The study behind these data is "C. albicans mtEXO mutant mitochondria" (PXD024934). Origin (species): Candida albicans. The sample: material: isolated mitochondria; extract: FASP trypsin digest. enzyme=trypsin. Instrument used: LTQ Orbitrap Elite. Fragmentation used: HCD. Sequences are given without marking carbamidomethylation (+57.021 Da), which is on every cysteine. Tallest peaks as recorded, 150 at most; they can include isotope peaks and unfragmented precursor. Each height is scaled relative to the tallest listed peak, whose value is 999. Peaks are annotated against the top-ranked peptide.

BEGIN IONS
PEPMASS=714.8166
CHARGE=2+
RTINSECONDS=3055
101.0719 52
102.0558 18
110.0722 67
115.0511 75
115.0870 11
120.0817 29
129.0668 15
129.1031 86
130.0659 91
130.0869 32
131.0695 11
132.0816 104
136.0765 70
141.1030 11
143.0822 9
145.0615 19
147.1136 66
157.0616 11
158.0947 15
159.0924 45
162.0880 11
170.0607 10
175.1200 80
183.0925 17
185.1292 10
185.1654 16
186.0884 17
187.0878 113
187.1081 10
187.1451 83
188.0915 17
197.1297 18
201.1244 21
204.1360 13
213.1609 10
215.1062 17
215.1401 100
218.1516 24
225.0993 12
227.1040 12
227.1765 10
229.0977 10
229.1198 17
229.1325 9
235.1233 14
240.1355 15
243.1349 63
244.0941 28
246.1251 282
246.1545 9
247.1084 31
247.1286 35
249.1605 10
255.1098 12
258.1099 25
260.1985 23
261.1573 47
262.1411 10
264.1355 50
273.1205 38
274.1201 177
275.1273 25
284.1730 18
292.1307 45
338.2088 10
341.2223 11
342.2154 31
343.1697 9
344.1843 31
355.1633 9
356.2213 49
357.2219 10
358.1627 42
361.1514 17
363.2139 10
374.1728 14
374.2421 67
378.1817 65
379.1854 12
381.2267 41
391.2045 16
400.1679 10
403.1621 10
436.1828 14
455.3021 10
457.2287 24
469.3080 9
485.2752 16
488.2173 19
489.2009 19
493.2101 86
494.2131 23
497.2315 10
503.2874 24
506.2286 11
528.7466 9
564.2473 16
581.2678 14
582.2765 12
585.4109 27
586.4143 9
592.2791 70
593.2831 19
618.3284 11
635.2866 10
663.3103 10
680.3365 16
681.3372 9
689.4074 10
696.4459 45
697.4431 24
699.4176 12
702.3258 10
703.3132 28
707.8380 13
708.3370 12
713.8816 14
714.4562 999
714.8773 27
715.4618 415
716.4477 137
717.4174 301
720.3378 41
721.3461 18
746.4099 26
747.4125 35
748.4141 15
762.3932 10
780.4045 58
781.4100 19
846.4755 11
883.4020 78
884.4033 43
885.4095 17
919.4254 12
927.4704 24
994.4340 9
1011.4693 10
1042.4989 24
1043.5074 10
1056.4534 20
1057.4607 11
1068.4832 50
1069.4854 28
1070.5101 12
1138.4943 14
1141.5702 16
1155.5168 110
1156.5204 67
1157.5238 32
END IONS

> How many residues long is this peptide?
12 residues.

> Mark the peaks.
{"246.13": "a2", "274.12": "b2", "1155.52": "y10", "493.21": "y4", "129.10": "y1-H2O", "883.40": "y7", "136.08": "immonium Y", "592.28": "y5", "1156.52": "y10 isotope", "147.11": "y1", "378.18": "y3", "101.07": "immonium Q", "1068.48": "y9", "159.09": "immonium W", "884.40": "y7 isotope", "720.34": "y6", "273.12": "internal SGQ", "247.13": "a2 isotope", "1157.52": "y10 2nd isotope", "130.09": "y1-NH3", "703.31": "y6-NH3", "1069.49": "y9 isotope", "218.15": "y2", "494.21": "y4 isotope", "201.12": "y2-NH3", "593.28": "y5 isotope", "721.35": "y6 isotope", "361.15": "b3", "885.41": "y7 2nd isotope", "436.18": "internal SGQY", "1138.49": "y10-NH3", "379.19": "y3 isotope", "255.11": "internal SGQ-H2O", "506.23": "internal YQVD", "702.33": "y6-H2O", "400.17": "b4-H2O", "497.23": "y8-H2O++", "1011.47": "y8", "994.43": "y8-NH3"}

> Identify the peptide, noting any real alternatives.
#1 SWSGQYQVDCAK | confident